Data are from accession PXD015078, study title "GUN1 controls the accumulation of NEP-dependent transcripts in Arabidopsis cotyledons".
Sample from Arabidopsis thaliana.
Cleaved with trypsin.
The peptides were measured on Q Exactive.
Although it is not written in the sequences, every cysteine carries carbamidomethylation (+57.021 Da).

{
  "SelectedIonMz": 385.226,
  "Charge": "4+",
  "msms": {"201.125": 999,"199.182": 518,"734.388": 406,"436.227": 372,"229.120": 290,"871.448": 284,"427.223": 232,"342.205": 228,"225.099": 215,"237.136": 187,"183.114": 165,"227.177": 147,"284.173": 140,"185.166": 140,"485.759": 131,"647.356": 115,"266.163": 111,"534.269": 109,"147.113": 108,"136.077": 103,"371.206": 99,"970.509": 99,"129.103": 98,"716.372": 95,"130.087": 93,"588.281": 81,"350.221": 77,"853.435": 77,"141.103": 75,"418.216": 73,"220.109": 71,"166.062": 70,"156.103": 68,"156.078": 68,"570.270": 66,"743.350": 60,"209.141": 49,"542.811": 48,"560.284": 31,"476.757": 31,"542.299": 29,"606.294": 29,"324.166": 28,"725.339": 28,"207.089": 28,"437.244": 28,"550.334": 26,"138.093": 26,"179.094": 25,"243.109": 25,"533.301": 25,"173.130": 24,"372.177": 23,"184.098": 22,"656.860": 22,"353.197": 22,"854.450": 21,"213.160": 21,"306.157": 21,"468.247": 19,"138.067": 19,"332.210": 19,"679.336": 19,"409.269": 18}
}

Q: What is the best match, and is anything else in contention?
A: LLDLIVHSLYSHK, 99%

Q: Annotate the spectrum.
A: 147.113 is y1, 284.173 is y2, 371.206 is y3, 534.269 is y4, 647.356 is y5, 734.388 is y6, 871.448 is y7, 436.227 is y7 2+, 970.509 is y8, 485.759 is y8 2+, 542.299 is y9 2+, 227.177 is b2, 342.205 is b3, 129.103 is y1-H2O, 130.087 is y1-NH3, 266.163 is y2-H2O, 353.197 is y3-H2O, 716.372 is y6-H2O, 853.435 is y7-H2O, 427.223 is y7-H2O 2+, 476.757 is y8-H2O 2+, 533.301 is y9-H2O 2+, 199.182 is a2, 173.130 is internal-SL-CO, 183.114 is internal-SL-H2O, 185.166 is internal-IV-CO, 201.125 is internal-SL, 207.089 is internal-HS-H2O, 209.141 is internal-VH-CO, 213.160 is internal-IV, 225.099 is internal-HS, 229.120 is internal-LD, 237.136 is internal-VH, 306.157 is internal-VHS-H2O, 324.166 is internal-VHS, 350.221 is internal-IVH, 136.077 is Imm-Y

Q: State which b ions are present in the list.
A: b2 and b3.

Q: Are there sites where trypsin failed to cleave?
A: None.